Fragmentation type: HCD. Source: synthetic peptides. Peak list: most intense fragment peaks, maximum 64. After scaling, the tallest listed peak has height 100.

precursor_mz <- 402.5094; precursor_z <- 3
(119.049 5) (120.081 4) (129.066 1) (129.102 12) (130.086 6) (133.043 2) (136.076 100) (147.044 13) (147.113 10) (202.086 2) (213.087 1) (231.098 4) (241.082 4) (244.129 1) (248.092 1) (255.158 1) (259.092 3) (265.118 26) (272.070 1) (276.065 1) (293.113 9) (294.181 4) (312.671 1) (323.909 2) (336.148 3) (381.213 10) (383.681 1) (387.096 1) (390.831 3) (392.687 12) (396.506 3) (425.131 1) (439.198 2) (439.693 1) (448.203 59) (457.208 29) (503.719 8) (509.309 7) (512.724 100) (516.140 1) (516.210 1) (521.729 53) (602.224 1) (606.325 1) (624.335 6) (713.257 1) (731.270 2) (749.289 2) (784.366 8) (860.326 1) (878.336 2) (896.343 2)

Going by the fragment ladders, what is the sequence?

In neutral form, the 3+ precursor at m/z 402.5094 has a mass of 1204.506 Da.

The y series is read from the C-terminus and starts from water plus a proton (19.018):
y1 147.113: +128.095 = K
y2 294.181: +147.068 = F
y3 381.213: +87.032 = S
y4 509.309: +128.096 = K
y5 624.335: +115.026 = D
y6 784.366: +160.031 = C(+57.02)
MH+ exceeds the last y ion by 421.15, corresponding to a gap that this step does not resolve

Together the steps give (421.15 Da)C[Carbamidomethyl]DKSFK, with each open stretch written as its mass.

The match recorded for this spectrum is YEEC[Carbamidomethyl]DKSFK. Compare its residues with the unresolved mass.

421.15 = YEE (calculated 421.149)
The whole peptide comes to 1204.507 Da, against 1204.506 measured.

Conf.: near certain, 99%
Fragment matches: y1 = 147.11 | y2 = 294.18 | y3 = 381.21 | y4 = 509.31 | y4++ = 255.16 | y5 = 624.34 | y5++ = 312.67 | y6 = 784.37 | y6++ = 392.69 | y7++ = 457.21 | y8++ = 521.73 | b2 = 293.11 | y1-H2O = 129.10 | y1-NH3 = 130.09 | y5-H2O = 606.33 | y6-H2O++ = 383.68 | y7-H2O++ = 448.20 | y8-H2O++ = 512.72 | a2 = 265.12 | prec-H2O+++ = 396.51 | int EE-CO = 231.10 | int EE-H2O = 241.08 | int DK = 244.13 | int EE = 259.09 | int C[Carbamidomethyl]D = 276.07 | immonium F = 120.08 | immonium C(cam) = 133.04 | immonium Y = 136.08